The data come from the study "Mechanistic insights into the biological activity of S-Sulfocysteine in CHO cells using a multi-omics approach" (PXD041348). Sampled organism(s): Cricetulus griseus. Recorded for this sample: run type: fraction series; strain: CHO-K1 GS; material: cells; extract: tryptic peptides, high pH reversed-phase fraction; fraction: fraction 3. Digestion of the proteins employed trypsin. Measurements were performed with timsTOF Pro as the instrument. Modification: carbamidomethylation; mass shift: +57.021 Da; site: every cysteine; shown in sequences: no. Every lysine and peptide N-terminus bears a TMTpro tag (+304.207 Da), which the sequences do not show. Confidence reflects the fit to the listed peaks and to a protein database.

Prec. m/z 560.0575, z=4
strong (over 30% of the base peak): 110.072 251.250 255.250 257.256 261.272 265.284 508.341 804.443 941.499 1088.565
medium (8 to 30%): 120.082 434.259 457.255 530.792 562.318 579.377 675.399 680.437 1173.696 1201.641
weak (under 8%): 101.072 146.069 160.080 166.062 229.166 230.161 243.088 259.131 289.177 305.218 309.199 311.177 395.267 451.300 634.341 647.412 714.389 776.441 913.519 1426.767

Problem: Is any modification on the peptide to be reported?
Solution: No reportable modification.

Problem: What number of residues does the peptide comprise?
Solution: Residues: 14.

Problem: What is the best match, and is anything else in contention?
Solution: EQIEHFIPQMTAGK [99%]

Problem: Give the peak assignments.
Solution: 101.072 = imm Q, 110.072 = imm H, 120.082 = imm F, 434.259 = b1, 508.341 = y2, 562.318 = b2, 579.377 = y3, 647.412 = a3, 675.399 = b3, 804.443 = b4, 941.499 = b5, 1088.565 = b6, 1201.641 = b7, 1426.767 = b9